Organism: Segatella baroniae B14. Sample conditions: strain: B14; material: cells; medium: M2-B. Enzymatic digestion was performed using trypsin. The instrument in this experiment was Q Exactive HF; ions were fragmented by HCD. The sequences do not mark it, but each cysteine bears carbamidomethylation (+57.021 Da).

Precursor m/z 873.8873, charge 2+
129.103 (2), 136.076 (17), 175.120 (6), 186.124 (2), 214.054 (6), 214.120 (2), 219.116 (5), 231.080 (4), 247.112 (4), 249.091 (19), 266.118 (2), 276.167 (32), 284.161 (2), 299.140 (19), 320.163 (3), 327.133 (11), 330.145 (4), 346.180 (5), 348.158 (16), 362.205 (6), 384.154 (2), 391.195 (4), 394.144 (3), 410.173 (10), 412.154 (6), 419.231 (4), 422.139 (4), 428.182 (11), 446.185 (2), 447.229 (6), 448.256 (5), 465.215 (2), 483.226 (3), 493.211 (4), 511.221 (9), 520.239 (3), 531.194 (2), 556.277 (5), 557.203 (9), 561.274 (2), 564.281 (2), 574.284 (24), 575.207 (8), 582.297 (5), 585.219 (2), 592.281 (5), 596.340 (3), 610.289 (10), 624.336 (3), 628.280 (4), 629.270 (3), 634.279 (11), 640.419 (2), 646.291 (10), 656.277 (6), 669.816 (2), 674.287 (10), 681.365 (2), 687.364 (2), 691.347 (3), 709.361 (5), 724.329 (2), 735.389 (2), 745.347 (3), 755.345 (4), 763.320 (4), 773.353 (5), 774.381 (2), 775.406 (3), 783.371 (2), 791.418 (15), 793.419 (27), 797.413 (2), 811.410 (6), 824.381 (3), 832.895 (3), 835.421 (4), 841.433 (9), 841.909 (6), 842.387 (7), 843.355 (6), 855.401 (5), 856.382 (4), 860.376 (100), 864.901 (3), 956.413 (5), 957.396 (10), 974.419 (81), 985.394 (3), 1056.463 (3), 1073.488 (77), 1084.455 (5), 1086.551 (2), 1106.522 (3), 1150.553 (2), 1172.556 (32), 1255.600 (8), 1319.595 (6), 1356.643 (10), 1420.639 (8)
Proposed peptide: YYTM[Oxidation]VVNPENEDTR - high, 99%
Mods: oxidation on M4; Formula: C74H111N19O28S; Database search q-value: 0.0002; Protein match: beta-fructofuranosidase (PBR_2403, D8DUL0); Position in protein: 432-445; Species: Segatella baroniae; Neutral mass: 1745.760 Da
Annotated peaks:
m/z 175.120: y1
m/z 276.167: y2
m/z 391.195: y3
m/z 520.239: y4
m/z 634.279: y5
m/z 763.320: y6
m/z 860.376: y7
m/z 974.419: y8
m/z 1073.488: y9
m/z 1172.556: y10
m/z 1319.595: y11
m/z 1420.639: y12
m/z 327.133: b2
m/z 428.182: b3
m/z 674.287: b5
m/z 773.353: b6
m/z 843.355: y7-NH3
m/z 956.413: y8-H2O
m/z 957.396: y8-NH3
m/z 1056.463: y9-NH3
m/z 1255.600: y11-CH4SO
m/z 1356.643: y12-CH4SO
m/z 410.173: b3-H2O
m/z 511.221: b4-CH4SO
m/z 557.203: b4-H2O
m/z 610.289: b5-CH4SO
m/z 656.277: b5-H2O
m/z 709.361: b6-CH4SO
m/z 755.345: b6-H2O
m/z 299.140: a2
m/z 646.291: a5
m/z 186.124: internal VN-CO
m/z 214.120: internal VN
m/z 219.116: internal M[Oxidation]V-CO
m/z 231.080: internal TM[Oxidation]-H2O
m/z 247.112: internal M[Oxidation]V
m/z 249.091: internal TM[Oxidation]
m/z 346.180: internal M[Oxidation]VV
m/z 348.158: internal TM[Oxidation]V
m/z 394.144: internal YTM[Oxidation]-H2O
m/z 412.154: internal YTM[Oxidation]
m/z 447.229: internal TM[Oxidation]VV
m/z 585.219: internal PENED
m/z 136.076: imm. Y